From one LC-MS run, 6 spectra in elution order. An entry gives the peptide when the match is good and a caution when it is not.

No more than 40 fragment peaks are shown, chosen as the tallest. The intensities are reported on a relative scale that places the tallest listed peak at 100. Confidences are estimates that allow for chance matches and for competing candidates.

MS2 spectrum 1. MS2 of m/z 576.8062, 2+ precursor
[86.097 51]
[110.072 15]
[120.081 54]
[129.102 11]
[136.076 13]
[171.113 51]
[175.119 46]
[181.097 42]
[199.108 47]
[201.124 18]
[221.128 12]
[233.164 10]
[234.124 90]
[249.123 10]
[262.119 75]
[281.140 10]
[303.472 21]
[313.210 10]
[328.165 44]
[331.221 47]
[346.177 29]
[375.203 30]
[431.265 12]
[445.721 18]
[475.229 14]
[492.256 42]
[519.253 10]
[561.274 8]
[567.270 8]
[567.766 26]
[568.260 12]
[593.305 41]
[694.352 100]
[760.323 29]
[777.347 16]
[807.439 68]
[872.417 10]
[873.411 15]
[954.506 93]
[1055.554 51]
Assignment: PTFLTTPYGR (0.99)
Molecular formula: C54H81N13O15; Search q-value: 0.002
Assignments: {"y1": 175.119, "y4": 492.256, "y5": 593.305, "y6": 694.352, "y7": 807.439, "y8": 954.506, "y9": 1055.554, "b2": 199.108, "b3": 346.177, "y4-17": 475.229, "b2-18": 181.097, "b3-18": 328.165, "a2": 171.113, "int. TF-28": 221.128, "int. TF": 249.123, "L/I immonium": 86.097, "F immonium": 120.081, "Y immonium": 136.076}

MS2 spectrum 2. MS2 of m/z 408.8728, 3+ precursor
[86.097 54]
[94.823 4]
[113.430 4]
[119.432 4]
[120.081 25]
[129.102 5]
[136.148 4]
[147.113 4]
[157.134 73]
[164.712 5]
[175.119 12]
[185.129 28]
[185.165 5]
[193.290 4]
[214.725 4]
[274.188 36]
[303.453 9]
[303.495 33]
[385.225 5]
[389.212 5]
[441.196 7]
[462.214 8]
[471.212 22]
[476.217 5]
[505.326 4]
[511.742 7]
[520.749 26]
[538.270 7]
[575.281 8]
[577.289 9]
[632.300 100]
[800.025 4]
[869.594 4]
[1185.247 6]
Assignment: ALVPGAGAFEVR plus a calcium ion in place of two protons (+37.947 Da), site not determined (0.40); else other (0.60)
Assignments: {"y1": 175.119, "y2": 274.188, "y9(2+)": 471.212, "y10(2+)": 520.749, "y11(2+)": 577.289, "b2": 185.129, "y10-18(2+)": 511.742, "a2": 157.134, "L/I immonium": 86.097, "F immonium": 120.081}

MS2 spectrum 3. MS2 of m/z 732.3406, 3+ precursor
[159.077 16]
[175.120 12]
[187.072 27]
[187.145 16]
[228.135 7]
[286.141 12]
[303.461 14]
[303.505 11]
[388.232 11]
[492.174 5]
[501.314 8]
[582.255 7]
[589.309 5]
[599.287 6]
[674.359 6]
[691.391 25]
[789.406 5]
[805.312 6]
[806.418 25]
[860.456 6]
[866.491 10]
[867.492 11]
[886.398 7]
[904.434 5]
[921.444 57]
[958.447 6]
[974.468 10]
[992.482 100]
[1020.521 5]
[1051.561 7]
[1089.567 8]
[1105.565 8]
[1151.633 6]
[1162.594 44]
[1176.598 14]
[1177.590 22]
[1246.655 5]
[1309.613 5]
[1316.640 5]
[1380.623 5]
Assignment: DAVQNASEAM[+15.9949]GLADDW[+3.9949]LNVR (0.90)
Molecular formula: C90H143N27O35S; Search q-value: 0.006
Assignments: {"y1": 175.120, "y3": 388.232, "y4": 501.314, "y5": 691.391, "y6": 806.418, "y7": 921.444, "y8": 992.482, "y9": 1105.565, "y10": 1162.594, "y11": 1309.613, "b2": 187.072, "b3": 286.141, "b6": 599.287, "b9": 886.398, "y5-17": 674.359, "y8-18": 974.468, "b6-17": 582.255, "a2": 159.077, "int. VQ": 228.135, "int. ADDW[+3.9949]": 492.174}

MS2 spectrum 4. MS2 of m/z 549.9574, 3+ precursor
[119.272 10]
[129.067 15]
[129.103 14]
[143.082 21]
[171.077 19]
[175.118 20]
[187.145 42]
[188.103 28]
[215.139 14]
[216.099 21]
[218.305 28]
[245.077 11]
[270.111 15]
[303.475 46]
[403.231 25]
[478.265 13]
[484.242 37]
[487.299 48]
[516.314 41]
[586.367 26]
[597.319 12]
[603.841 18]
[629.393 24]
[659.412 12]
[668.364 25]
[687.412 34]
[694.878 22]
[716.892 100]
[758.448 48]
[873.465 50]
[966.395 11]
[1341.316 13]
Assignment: NTPEEIALATVQALR with a sodium ion in place of a proton (+21.982 Da) (unlocalised) (0.90)
Assignments: {"y1": 175.118, "y4": 487.299, "y5": 586.367, "y6": 687.412, "y7": 758.448, "y11(2+)": 603.841, "y12(2+)": 668.364, "y13(2+)": 716.892, "y13(3+)": 478.265, "b2": 216.099, "a2": 188.103}

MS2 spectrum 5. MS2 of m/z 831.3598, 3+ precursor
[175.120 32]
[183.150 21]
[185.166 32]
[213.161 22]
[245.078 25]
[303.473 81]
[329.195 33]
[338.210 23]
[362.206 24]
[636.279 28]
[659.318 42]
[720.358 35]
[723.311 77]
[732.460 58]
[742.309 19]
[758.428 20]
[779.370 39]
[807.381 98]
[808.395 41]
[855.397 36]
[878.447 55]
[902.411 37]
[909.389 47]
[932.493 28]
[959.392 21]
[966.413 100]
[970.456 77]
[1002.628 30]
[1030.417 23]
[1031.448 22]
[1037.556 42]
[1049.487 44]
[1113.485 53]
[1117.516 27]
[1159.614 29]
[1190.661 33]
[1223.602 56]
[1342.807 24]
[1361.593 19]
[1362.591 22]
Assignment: ATFESFM[+15.9949]EAVDEFYSTQESQK via the M+2 peak (0.90)
Molecular formula: C109H156N24O41S; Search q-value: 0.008
Assignments: {"y3": 362.206, "y6": 720.358, "y7": 807.381, "y8": 970.456, "y9": 1117.516, "y11": 1361.593, "b8": 959.392, "b9": 1030.417, "y11 iso1": 1362.591}

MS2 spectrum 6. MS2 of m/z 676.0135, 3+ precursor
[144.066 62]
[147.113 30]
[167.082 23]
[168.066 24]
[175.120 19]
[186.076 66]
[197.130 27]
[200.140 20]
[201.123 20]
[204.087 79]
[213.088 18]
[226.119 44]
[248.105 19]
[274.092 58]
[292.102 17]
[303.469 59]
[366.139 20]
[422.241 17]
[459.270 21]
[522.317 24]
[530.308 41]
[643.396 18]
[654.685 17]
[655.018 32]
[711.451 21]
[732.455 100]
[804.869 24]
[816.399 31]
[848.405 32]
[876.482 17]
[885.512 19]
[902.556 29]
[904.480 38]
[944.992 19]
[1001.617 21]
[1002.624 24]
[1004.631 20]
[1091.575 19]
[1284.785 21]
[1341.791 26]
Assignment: none found

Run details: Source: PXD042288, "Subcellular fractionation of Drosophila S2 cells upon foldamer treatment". The sample is from Drosophila melanogaster. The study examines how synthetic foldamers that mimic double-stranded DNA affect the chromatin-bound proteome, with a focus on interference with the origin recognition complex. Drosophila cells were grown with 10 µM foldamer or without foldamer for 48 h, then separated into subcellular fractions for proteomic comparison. Experimental condition: material: cultured cells; medium: Schneider's Drosophila medium; time: 48 h. Enzymatic digestion was performed using trypsin. How were the spectra acquired? On Q Exactive HF, using HCD.